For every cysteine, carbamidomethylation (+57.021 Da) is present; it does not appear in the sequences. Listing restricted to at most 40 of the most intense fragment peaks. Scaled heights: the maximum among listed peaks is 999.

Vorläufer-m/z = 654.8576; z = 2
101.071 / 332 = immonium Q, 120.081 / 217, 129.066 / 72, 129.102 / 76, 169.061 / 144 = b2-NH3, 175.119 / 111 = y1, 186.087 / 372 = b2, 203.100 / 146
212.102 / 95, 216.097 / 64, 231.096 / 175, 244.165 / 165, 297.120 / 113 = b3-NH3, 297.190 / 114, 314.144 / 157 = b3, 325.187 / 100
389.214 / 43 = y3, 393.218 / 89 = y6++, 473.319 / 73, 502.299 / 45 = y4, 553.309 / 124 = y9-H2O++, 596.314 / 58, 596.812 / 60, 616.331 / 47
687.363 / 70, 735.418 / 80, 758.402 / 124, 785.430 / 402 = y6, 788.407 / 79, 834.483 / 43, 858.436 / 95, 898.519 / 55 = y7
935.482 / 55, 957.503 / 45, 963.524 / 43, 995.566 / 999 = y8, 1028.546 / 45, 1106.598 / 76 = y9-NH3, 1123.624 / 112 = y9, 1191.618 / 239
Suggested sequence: GQQPLPWLVDR
Confidence: 99%
Chemical formula: C60H93N17O16
Explained intensity: 57%
Bonds covered: 7 of 10
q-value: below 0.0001
Precursor neutral mass: 1307.701 Da
Order not fixed by the main ion series: G1-Q2, P6-W7, V9-D10
Apparently also in the isolation window: TETNPGGLPMEVFDGIRK, 3+, precursor 654.33. Ions: b2 231.096, y4 473.319, y6 735.418, y7 834.483, y8 963.524, y10 1191.618

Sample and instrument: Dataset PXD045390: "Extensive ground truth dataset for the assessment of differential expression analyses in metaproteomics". Cleavage enzyme: trypsin. Spectra were recorded on Orbitrap Exploris 480 using HCD fragmentation.